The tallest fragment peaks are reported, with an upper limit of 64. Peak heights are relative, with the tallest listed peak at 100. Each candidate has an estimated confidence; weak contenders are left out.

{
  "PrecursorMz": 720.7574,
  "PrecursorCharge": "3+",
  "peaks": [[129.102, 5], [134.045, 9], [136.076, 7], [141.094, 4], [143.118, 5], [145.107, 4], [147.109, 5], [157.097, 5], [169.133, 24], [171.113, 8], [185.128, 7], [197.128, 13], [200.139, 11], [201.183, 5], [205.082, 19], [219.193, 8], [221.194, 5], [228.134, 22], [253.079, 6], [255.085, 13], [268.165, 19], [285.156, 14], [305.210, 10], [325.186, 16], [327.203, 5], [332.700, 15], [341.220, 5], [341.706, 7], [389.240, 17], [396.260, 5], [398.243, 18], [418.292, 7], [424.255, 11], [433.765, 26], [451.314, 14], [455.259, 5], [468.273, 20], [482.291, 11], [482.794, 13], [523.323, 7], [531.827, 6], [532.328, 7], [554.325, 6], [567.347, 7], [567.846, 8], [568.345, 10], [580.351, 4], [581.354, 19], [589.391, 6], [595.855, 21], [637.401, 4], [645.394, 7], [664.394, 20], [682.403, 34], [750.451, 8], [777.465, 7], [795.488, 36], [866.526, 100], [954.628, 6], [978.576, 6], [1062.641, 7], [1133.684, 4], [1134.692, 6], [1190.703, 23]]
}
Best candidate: [iTRAQ8plex]-YITLAPVAGVVGLGLNLAD
Assignment confidence: 0.99
Not ruled out: none
PTMs: an iTRAQ 8-plex tag on the N-terminus; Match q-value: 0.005; Source protein: Acyl-CoA dehydrogenase/oxidase N-terminal domain-containing protein (PTTT1_LOCUS48436, A0A8J9SFM7); Organism: Phaeodactylum tricornutum; Measured neutral mass: 2159.250 Da; Peptide ends: one end was not made by the enzyme
Fragment ions: [(866.526, "b5"), (795.488, "b4"), (682.403, "b3"), (1190.703, "b9"), (228.134, "int VAG"), (664.394, "b3-18"), (468.273, "b1"), (205.082, "y2"), (268.165, "int APV"), (581.354, "b2"), (325.186, "int PVAG"), (285.156, "int GLN"), (424.255, "int PVAGV"), (305.210, "whole tag"), (134.045, "y1"), (136.076, "imm(Y)"), (1062.641, "b7"), (523.323, "int PVAGVV"), (1134.692, "b8 iso1"), (327.203, "int VAGV"), (1133.684, "b8")]

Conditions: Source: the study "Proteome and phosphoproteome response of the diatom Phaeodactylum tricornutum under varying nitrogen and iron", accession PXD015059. Sampled organism(s): Phaeodactylum tricornutum. Peptides were produced with trypsin as the protease. MS/MS acquired on LTQ Orbitrap Velos.